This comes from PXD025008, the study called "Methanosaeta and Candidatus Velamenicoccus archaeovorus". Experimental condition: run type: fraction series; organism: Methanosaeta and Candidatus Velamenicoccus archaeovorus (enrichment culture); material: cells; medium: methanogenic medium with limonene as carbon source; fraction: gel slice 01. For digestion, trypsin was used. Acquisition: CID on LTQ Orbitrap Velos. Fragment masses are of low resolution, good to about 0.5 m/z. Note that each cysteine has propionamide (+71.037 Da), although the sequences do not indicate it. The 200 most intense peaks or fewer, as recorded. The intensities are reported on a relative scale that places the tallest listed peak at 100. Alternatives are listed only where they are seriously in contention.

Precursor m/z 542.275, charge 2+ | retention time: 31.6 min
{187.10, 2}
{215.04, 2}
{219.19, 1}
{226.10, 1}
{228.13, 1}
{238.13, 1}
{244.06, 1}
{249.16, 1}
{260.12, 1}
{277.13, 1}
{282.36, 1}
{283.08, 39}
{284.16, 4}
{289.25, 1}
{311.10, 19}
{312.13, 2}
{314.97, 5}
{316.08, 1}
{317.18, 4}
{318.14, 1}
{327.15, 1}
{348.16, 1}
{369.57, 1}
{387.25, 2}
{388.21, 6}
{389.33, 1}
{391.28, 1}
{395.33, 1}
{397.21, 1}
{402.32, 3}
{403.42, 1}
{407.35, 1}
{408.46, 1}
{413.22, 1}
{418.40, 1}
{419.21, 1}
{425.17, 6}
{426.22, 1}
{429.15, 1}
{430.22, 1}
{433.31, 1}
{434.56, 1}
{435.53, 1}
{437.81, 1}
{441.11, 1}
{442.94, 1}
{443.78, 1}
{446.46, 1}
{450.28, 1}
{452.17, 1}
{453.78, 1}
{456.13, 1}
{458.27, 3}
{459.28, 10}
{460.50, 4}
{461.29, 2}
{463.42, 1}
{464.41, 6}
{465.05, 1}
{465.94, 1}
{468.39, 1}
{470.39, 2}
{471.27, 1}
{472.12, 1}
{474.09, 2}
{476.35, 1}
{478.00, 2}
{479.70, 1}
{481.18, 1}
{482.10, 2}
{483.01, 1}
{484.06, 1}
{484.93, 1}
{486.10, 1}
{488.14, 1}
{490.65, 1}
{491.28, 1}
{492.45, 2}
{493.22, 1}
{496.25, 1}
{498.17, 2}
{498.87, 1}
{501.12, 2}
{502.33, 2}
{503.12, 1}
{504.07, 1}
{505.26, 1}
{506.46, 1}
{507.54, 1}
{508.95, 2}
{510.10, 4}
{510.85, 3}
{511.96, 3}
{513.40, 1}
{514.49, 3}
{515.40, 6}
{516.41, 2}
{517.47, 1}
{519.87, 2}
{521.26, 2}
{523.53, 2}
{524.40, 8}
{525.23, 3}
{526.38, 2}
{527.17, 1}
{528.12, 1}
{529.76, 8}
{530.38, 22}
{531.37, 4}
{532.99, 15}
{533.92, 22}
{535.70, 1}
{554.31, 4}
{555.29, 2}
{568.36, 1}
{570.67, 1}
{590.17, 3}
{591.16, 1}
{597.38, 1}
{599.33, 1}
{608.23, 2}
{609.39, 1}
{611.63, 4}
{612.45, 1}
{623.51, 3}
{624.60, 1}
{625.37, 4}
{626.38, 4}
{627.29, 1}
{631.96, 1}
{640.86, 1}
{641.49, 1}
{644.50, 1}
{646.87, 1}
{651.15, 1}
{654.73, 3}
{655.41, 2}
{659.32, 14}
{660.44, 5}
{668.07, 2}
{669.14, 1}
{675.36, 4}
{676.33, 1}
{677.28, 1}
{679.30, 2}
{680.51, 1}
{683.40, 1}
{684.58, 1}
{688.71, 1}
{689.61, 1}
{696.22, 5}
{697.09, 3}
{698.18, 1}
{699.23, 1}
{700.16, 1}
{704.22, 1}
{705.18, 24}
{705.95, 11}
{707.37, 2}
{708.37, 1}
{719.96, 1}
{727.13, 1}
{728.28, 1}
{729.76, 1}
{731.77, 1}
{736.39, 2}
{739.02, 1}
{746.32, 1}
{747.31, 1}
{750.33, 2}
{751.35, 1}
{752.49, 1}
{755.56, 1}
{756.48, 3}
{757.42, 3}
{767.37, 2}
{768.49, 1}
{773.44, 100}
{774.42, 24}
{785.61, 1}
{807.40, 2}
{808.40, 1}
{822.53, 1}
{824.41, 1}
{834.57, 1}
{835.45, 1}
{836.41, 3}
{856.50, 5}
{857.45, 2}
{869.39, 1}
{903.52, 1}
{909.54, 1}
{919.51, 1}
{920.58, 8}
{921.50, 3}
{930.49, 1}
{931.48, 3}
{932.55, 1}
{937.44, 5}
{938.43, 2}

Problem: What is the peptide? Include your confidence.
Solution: YFNEAAAGIK [near certain]

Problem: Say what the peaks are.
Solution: 317.18 y3, 388.21 y4, 459.28 y5, 530.38 y6, 659.32 y7, 773.44 y8, 920.58 y9, 311.10 b2, 425.17 b3, 554.31 b4, 625.37 b5, 696.22 b6, 767.37 b7, 937.44 b9, 807.40 b8-NH3, 283.08 a2, 532.99 p-H2O²⁺, 389.33 y4 M+1, 426.22 b3 M+1, 531.37 y6 M+1, 660.44 y7 M+1, 697.09 b6 M+1, 768.49 b7 M+1, 774.42 y8 M+1, 808.40 b8-NH3 M+1, 921.50 y9 M+1, 938.43 b9 M+1

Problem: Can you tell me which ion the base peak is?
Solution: m/z 773.44 = y8; the last 8 residues (NEAAAGIK), charge 1+.